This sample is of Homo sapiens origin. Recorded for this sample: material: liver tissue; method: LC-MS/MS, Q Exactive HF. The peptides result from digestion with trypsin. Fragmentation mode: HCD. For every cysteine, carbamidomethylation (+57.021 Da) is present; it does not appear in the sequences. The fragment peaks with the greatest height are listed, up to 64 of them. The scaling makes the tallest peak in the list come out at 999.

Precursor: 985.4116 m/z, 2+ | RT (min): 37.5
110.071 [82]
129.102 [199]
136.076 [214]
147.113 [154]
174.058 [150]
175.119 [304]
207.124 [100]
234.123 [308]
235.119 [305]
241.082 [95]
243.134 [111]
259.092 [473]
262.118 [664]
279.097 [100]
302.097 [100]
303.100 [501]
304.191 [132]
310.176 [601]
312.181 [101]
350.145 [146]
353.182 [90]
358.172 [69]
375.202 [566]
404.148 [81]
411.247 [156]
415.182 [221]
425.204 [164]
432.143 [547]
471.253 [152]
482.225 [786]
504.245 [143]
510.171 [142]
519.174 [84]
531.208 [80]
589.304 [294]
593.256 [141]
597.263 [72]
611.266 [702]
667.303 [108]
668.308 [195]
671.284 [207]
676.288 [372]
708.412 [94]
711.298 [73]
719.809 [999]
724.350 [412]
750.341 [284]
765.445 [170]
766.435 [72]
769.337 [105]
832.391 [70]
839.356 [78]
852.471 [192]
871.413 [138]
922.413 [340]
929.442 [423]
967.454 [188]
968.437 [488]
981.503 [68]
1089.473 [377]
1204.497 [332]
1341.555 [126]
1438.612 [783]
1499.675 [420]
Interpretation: [Carbamyl]-MEEVPHDCPGADSAQAGR [99%]
Mods: carbamylation on the N-terminus; Share of listed intensity explained: 27%; Bond coverage: 9 of 17; Protein match: Cytosolic Fe-S cluster assembly factor NUBP1 (NUBP1, P53384); Protein positions: 1-18; Species: Homo sapiens; Observed mass: 1968.809 Da
Marked peaks:
- y14++, 719.809
- y14+, 1438.612
- y10+, 929.442
- y11+, 1089.473
- y12+, 1204.497
- y1+, 175.119
- y6+, 589.304
- y13++, 671.284
- internal-PHD, 350.145
- y13+, 1341.555
- y15++, 769.337
- Imm-H, 110.071
- y14-NH3++, 711.298
- y9+, 832.391
- internal-SAQA, 358.172